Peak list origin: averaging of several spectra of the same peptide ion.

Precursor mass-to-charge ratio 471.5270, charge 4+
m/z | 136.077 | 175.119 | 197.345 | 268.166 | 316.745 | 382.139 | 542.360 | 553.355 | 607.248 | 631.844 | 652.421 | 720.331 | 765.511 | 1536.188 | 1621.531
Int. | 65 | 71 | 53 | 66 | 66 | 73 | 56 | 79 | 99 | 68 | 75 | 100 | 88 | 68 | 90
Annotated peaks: 175.12 (y1+), 553.36 (y4+), 652.42 (y5+), 765.51 (y6+), 382.14 (b3+), 607.25 (b5+), 720.33 (b6+)
Likeliest peptide: DEHPQIIATILVHLKR - very likely, 90%
PTMs: none | Chemical formula: C85H143N25O23 | Theoretical neutral mass: 1882.0789 Da | Share of listed intensity explained: 52% | Protein match: Flagellar motor switch protein FliG (fliG, P0ABZ1) | Protein positions: 124-139 | Organism: Escherichia coli

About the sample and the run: Organism(s): Escherichia coli. Tandem mass spectra were obtained by HCD.